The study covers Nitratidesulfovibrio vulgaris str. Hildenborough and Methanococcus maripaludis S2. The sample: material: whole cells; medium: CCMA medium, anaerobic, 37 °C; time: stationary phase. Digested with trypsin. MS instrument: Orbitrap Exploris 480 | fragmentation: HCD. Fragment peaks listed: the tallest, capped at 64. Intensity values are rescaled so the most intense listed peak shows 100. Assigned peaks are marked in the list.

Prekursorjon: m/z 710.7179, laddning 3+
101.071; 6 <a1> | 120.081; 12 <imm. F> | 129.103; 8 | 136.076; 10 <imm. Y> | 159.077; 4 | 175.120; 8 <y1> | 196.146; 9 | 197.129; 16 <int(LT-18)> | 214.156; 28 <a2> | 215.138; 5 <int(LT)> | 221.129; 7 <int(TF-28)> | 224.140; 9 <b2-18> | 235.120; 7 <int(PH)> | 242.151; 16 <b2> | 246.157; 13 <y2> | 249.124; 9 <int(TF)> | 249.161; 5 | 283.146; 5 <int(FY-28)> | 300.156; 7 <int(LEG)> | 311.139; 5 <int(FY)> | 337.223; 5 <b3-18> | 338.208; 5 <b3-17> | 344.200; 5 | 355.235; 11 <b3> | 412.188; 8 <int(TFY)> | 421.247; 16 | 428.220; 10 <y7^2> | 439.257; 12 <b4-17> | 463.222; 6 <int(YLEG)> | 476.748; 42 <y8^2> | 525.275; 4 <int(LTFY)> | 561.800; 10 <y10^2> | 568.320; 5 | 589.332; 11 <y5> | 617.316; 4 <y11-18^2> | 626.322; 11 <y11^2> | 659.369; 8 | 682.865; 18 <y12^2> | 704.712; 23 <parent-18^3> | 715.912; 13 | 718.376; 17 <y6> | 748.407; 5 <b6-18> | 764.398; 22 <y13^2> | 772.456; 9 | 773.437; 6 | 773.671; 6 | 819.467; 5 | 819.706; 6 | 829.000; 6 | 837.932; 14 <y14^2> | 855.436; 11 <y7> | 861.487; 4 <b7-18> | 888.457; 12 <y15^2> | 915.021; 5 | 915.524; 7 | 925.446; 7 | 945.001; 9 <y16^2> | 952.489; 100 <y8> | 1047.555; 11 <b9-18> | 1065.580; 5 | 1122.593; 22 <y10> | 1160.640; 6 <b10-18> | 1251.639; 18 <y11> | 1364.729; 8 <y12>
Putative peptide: QLLTFYLEGLPHETLEAR
P(correct): 99%
Modifications: none
Chemical formula: C98H152N24O29
Monoisotopic mass: 2129.1157 Da
From protein: Response regulator (DVU_2580, Q728M3)
Protein positions: 784-801
Protein's organism: Nitratidesulfovibrio vulgaris
Order not fixed by the main ion series: Q1-L2, G9-L10, T14-E16